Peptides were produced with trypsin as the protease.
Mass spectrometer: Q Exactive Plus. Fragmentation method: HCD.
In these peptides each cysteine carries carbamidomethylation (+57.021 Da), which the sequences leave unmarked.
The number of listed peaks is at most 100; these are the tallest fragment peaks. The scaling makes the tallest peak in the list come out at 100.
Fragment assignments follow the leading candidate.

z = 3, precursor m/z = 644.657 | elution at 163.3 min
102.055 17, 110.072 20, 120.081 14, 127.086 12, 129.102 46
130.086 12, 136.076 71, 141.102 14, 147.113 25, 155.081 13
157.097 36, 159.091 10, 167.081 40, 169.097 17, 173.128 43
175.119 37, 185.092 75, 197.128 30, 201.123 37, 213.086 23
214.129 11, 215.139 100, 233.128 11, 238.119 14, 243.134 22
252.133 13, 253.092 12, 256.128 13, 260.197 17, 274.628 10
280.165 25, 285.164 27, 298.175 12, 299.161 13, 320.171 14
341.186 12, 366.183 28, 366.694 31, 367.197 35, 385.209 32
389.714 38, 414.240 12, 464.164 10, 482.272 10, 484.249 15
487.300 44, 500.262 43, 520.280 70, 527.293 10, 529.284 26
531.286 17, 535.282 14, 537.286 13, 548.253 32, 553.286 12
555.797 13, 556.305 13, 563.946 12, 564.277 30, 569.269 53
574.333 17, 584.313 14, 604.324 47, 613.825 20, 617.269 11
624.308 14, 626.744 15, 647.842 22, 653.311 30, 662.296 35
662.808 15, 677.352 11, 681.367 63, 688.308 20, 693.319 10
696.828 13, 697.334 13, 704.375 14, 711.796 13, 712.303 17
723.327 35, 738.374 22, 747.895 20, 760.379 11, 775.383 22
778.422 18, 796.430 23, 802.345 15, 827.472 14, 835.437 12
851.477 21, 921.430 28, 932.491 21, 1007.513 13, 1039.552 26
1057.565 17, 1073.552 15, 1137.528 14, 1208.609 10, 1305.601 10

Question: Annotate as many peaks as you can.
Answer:
* 215.139 = a2
* 520.280 = y10-H3PO4²⁺
* 569.269 = y10²⁺
* 604.324 = y12-H3PO4²⁺
* 487.300 = y4
* 175.119 = y1
* 385.209 = int. PSLS
* 653.311 = y12²⁺
* 1039.552 = y10-H3PO4
* 280.165 = int. LPS-H2O
* 796.430 = y16-H3PO4²⁺
* 647.842 = y13-H3PO4²⁺
* 243.134 = b2
* 688.308 = y13-NH3²⁺
* 747.895 = y15-H3PO4²⁺
* 102.055 = a1
* 574.333 = y5
* 238.119 = int. SPA-H2O
* 704.375 = y14-H3PO4²⁺
* 1137.528 = y10
* 827.472 = y8-H3PO4
* 697.334 = y13²⁺ isotope
* 555.797 = y11-H3PO4²⁺
* 256.128 = int. SPA
* 696.828 = y13²⁺
* 1007.513 = b10
* 414.240 = y8-H3PO4²⁺
* 298.175 = int. LPS
* 563.946 = y16³⁺

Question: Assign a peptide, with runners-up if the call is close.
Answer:
- ELPSLSPAPDT(ph)GLSPSKR | probable
- ELPSLSPAPDTGLS(ph)PSKR | outside chance
The peaks do not settle the modification site.